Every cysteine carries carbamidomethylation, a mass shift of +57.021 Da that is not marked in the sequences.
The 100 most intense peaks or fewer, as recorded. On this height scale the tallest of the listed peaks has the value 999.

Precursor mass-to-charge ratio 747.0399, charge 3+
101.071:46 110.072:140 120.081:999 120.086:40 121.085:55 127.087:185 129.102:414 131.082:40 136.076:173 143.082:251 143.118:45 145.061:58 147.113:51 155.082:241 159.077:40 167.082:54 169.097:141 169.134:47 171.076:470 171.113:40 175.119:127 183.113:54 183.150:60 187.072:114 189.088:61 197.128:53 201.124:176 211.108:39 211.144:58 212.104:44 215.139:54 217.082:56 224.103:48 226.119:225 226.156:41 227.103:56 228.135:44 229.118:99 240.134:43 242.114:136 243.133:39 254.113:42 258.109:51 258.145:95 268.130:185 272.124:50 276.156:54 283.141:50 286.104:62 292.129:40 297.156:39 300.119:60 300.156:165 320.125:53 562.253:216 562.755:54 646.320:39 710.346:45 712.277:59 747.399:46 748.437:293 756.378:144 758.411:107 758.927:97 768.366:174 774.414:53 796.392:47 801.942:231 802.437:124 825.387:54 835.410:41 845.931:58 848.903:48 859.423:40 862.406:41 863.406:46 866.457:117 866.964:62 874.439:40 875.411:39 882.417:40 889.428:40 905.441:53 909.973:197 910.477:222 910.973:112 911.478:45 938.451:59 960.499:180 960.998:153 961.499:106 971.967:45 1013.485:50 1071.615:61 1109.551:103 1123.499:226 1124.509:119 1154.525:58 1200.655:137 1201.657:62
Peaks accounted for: 147.113 y1, 276.156 y2, 774.414 y7, 1071.615 y10, 1200.655 y11, 758.411 y14 2+, 801.942 y15 2+, 866.457 y16 2+, 909.973 y17 2+, 960.499 y18 2+, 320.125 b3, 129.102 y1-H2O, 258.145 y2-H2O, 145.061 a2, 292.129 a3, 120.081 imm F, 121.085 imm F iso1, 802.437 y15 2+ iso1, 866.964 y16 2+ iso1, 910.477 y17 2+ iso1, 910.973 y17 2+ iso2, 911.478 y17 2+ iso3, 960.998 y18 2+ iso1, 961.499 y18 2+ iso2, 1201.657 y11 iso1
ID: DGFTSESTTLEALLRGEGVEK (prob. 99%)
PTMs: none
Precursor mass error: -1.7 ppm
Bonds covered: 10 of 20
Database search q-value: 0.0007
Species: Homo sapiens
Measured neutral mass: 2238.098 Da

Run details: Antibody cross-linked to CNBr-activated Sepharose 4B, pull-down from membrane or nuclear extracts; target band excised from Coomassie-stained SDS-PAGE, in-gel digested; LC-MS/MS on Q Exactive or LTQ Orbitrap Velos. The sample: material: SDS-PAGE gel band of immunoprecipitate; treatment: immunoprecipitation with monoclonal antibody; extract: antibody pull-down, in-gel digest. Digest: trypsin. The experiment used HCD for fragmentation.